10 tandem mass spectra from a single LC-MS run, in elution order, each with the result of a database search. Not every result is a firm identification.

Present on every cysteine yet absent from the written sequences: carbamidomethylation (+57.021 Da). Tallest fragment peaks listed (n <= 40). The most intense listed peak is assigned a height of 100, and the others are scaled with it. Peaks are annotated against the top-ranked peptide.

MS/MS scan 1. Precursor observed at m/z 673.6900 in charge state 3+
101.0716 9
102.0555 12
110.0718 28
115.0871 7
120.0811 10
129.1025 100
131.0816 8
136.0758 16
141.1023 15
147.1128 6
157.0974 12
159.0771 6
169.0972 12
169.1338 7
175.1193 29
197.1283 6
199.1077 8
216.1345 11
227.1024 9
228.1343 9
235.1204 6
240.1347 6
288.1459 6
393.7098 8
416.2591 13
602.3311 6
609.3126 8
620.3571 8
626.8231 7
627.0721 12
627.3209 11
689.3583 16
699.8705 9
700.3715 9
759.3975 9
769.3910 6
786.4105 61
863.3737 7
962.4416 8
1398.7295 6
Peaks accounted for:
129.1025 → a2+
786.4105 → y7+
175.1193 → y1+
110.0718 → imm H
689.3583 → y6+
141.1023 → int(PA-CO)
416.2591 → y3+
157.0974 → b2+
169.0972 → int(PA)
216.1345 → int(SK)
759.3975 → y15-H2O++
700.3715 → b7-H2O+
699.8705 → y14++
101.0716 → imm Q
131.0816 → int(AS-CO)
393.7098 → y7++
159.0771 → int(AS)
240.1347 → int(PAA)
769.3910 → y7-NH3+
602.3311 → y5+
235.1204 → int(HP)
1398.7295 → y14+
Potential peptides: {"GVLN(+0.98)VHPAASASKPSADQIR": 0.80, "GVLNVHPAASASKPSADQIR as its M+1 isotope": 0.10}
The 1 Da shift has two readings: isotope or deamidation.
Taxon: Homo sapiens

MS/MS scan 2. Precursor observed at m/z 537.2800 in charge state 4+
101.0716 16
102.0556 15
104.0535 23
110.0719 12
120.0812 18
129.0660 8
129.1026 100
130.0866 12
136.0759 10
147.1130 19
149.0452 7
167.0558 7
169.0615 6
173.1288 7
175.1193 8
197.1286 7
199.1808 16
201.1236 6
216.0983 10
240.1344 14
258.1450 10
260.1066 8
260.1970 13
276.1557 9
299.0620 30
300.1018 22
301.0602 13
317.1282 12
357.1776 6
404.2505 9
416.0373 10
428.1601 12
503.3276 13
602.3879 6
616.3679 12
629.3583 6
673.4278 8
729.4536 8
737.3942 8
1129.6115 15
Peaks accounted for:
129.1026 → y1-H2O+
104.0535 → imm M
300.1018 → b3-H2O+
147.1130 → y1+
1129.6115 → y10+
102.0556 → a1+
130.0866 → y1-NH3+
258.1450 → y2-H2O+
404.2505 → y3+
276.1557 → y2+
673.4278 → y6+
737.3942 → y13++
602.3879 → y5+
169.0615 → b2-H2O+
629.3583 → y11++
Potential peptides: {"EGMQ(+0.98)LISEKPETEAVVKEK": 0.50, "EGMQLISEKPETEAVVKEK as its M+1 isotope": 0.50}
The 1 Da shift has two readings: isotope or deamidation.
Taxon: Homo sapiens

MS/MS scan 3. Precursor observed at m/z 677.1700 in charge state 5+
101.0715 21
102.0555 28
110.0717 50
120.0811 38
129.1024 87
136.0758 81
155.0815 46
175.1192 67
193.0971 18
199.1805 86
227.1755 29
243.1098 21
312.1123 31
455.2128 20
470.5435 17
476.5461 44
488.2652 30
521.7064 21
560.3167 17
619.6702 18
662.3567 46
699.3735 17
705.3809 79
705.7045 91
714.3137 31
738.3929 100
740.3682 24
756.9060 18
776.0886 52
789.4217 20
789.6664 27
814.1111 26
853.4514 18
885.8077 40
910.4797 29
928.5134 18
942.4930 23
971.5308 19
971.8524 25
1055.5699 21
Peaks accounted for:
738.3929 → y18+++
199.1805 → a2+
175.1192 → y1+
776.0886 → y19+++
110.0717 → imm H
662.3567 → y16+++
885.8077 → y22+++
488.2652 → y7++
227.1755 → b2+
102.0555 → imm E
942.4930 → b8+
101.0715 → imm Q
1055.5699 → b9+
243.1098 → int(NQ)
928.5134 → y23+++
619.6702 → y15+++
Potential peptides: {"LLNQEKSELLVEQGRLQLQADRHQEHIR as its M+1 isotope": 0.90}
Modified residues: none; Taxon: Homo sapiens

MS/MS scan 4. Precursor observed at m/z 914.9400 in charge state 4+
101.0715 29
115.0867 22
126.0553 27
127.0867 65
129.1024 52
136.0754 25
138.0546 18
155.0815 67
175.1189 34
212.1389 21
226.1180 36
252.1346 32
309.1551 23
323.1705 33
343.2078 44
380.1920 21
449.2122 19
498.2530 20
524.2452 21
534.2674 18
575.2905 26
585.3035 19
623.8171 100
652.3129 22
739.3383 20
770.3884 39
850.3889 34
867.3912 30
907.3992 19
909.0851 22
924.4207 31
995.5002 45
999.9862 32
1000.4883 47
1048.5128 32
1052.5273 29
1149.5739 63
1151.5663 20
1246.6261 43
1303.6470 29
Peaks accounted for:
623.8171 → y12++
155.0815 → b2+
127.0867 → a2+
1149.5739 → y11+
1000.4883 → y20++ 13C
995.5002 → y9+
343.2078 → y3+
1246.6261 → y12+
770.3884 → y7+
226.1180 → int(PQ)
175.1189 → y1+
323.1705 → int(PPQ)
999.9862 → y20++
1048.5128 → y21++
252.1346 → b3+
924.4207 → b10+
867.3912 → b9+
1052.5273 → y10+
101.0715 → imm Q
1303.6470 → y13+
575.2905 → y11++
309.1551 → b4+
380.1920 → int(QGPP)
524.2452 → b6+
498.2530 → y9++
739.3383 → b8+
585.3035 → y5+
534.2674 → int(PPPQGG)
Potential peptides: {"GPPGSQSQQGPPQGSLGPPPQGGMQGPPGPQGQQNPAR as its M+1 isotope": 0.85}
Modified residues: none; Taxon: Homo sapiens

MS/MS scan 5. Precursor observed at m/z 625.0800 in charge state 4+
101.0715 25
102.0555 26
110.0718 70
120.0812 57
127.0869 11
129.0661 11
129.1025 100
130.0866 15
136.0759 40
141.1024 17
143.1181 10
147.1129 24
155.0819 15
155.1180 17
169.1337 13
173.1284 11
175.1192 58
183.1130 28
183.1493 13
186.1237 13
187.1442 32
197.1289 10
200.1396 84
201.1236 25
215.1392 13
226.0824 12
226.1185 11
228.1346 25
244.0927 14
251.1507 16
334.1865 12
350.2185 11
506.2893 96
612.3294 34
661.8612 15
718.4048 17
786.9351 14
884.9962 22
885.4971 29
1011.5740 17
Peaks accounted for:
506.2893 → y9++
200.1396 → a2+
110.0718 → imm H
175.1192 → y1+
612.3294 → y11++
885.4971 → y16++ 13C
102.0555 → imm E
101.0715 → imm Q
228.1346 → b2+
884.9962 → y16++
718.4048 → y13++
1011.5740 → y9+
251.1507 → int(HL)
661.8612 → y12++
155.0819 → int(GP)
786.9351 → y14++
244.0927 → int(EN)
169.1337 → int(PV-CO)
334.1865 → int(PVH)
226.0824 → int(EN-H2O)
127.0869 → int(GP-CO)
226.1185 → int(QP)
350.2185 → int(VHL)
197.1289 → int(PV)
Potential peptides: {"NLENEQPVHLVPDGPVGEQIRR as its M+1 isotope": 0.90}
Modified residues: none; Taxon: Homo sapiens

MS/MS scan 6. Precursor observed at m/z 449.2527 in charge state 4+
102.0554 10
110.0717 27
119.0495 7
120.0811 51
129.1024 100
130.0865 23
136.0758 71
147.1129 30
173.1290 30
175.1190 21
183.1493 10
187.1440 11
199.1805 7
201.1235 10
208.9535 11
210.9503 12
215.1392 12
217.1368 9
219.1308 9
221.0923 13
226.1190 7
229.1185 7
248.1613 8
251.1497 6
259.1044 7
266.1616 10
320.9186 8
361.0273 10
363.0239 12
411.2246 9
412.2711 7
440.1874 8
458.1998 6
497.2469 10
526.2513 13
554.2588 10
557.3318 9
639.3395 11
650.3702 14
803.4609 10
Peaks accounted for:
129.1024 → y1-H2O+
136.0758 → imm Y
147.1129 → y1+
173.1290 → a2+
130.0865 → y1-NH3+
526.2513 → y4+
639.3395 → y5+
102.0554 → imm E
497.2469 → y8-H2O++
201.1235 → b2+
557.3318 → b5+
411.2246 → y3+
248.1613 → y2+
Potential peptides: {"SLKVELIEDKIDYTK": 0.99}
Modified residues: none; Error: -0.3 ppm; Taxon: Homo sapiens

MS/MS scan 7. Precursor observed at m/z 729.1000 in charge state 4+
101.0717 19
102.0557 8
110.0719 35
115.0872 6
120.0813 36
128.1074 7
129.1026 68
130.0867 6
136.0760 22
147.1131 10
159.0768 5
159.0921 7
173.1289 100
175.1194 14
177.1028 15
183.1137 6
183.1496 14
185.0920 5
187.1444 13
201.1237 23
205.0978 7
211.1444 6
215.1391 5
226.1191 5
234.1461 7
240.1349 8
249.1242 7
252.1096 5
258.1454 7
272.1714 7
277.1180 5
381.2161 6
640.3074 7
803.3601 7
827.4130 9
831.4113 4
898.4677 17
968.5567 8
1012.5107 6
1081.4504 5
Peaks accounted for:
173.1289 → a2+
129.1026 → y1-H2O+
120.0813 → imm F
110.0719 → imm H
201.1237 → b2+
136.0760 → imm Y
898.4677 → y7+
177.1028 → int(GF-CO)
187.1444 → int(IT-CO)
147.1131 → y1+
240.1349 → b3-H2O+
102.0557 → imm E
258.1454 → b3+
234.1461 → y2+
205.0978 → int(GF)
1012.5107 → y8+
381.2161 → y3+
130.0867 → y1-NH3+
183.1137 → b2-H2O+
215.1391 → int(IT)
159.0768 → int(GT)
252.1096 → int(HN)
Potential peptides: {"TVGFGTN(+0.98)NSEHITYLEHNPYEKFSK": 0.30, "TVGFGTNN(+0.98)SEHITYLEHNPYEKFSK": 0.30, "TVGFGTNNSEHITYLEHNPYEKFSK as its M+1 isotope": 0.20}
Taxon: Homo sapiens

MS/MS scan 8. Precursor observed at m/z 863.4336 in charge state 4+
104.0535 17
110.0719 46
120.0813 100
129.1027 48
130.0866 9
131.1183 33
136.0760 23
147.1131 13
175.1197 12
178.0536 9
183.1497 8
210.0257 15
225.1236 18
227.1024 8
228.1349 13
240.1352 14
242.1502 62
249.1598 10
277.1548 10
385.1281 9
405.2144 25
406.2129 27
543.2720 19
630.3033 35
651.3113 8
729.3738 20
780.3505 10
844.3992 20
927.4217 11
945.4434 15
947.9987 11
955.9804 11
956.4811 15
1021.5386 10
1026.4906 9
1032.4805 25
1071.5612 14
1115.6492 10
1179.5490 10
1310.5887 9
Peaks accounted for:
120.0813 → imm F
242.1502 → b2+
129.1027 → y1-H2O+
110.0719 → imm H
630.3033 → y5+
406.2129 → y3+
405.2144 → b3+
1032.4805 → y9+
136.0760 → imm Y
729.3738 → y6+
844.3992 → y7+
543.2720 → y4+
225.1236 → b2-NH3+
104.0535 → imm M
945.4434 → y8+
147.1131 → y1+
228.1349 → int(LN)
947.9987 → b16++
1179.5490 → y10+
249.1598 → int(YL-CO)
1021.5386 → b17++
277.1548 → int(YL)
1115.6492 → b9+
385.1281 → int(SHC)
1310.5887 → y11+
130.0866 → y1-NH3+
227.1024 → int(PE)
651.3113 → int(PESTHV)
Potential peptides: {"LQYLEKLNLPESTHVEFVMFSTDVSHCVK": 0.99}
Modified residues: only the fixed ones; Error: +1.5 ppm; Taxon: Homo sapiens

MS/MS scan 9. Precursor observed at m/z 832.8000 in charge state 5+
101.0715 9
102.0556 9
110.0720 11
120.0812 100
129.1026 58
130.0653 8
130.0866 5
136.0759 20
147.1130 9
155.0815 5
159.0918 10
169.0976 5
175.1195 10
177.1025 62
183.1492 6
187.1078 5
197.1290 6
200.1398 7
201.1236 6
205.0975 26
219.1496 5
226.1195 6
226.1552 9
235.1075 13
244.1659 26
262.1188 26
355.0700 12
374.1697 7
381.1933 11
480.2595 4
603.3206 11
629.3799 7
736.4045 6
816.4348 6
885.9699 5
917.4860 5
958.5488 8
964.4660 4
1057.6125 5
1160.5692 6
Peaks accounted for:
120.0812 → imm F
177.1025 → a2+
129.1026 → y1-H2O+
244.1659 → y2+
205.0975 → b2+
262.1188 → b3+
159.0918 → imm W
102.0556 → imm E
226.1552 → y2-H2O+
147.1130 → y1+
958.5488 → y8+
629.3799 → y5+
200.1398 → int(AK)
201.1236 → int(VT)
736.4045 → y13++
1057.6125 → y9+
885.9699 → y16++
130.0866 → y1-NH3+
Potential peptides: {"GFGFVDFNSEEDAKAAKEAMEDGEIDGNKVTLDWAKPK as its M+1 isotope": 0.60}

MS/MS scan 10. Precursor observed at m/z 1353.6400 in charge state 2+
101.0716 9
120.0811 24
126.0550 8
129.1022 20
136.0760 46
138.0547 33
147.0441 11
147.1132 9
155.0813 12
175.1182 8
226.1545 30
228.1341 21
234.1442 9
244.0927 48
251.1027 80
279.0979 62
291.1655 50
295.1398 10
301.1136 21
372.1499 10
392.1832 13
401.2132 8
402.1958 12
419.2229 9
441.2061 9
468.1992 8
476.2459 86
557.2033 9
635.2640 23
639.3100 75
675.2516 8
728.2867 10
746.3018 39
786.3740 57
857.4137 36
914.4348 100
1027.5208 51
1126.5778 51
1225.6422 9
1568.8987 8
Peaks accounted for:
914.4348 → y9+
476.2459 → y5+
251.1027 → a2+
639.3100 → y6+
279.0979 → b2+
786.3740 → y7+
1027.5208 → y10+
1126.5778 → y11+
291.1655 → y3+
244.0927 → int(NE)
136.0760 → imm Y
746.3018 → b7-NH3+
857.4137 → y8+
120.0811 → imm F
635.2640 → b5+
301.1136 → int(NEG)
228.1341 → int(LN)
129.1022 → y1-H2O+
392.1832 → b3+
402.1958 → y4-NH3+
372.1499 → int(NEGA)
234.1442 → y2+
419.2229 → y4+
1225.6422 → y12+
147.1132 → y1+
101.0716 → imm Q
675.2516 → b6-NH3+
401.2132 → y4-H2O+
Potential peptides: {"DYLNEGAMADTADLVVLGAFYGQGSK as its M+1 isotope": 0.90}
Modified residues: none; Taxon: Homo sapiens

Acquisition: The specimen is from Homo sapiens. Experimental condition: material: peripheral blood mononuclear cells; treatment: inflammatory stimulation; extract: nuclear proteins; method: Q Exactive LC-MS/MS. Digestion enzyme: trypsin. MS/MS fragmentation: HCD.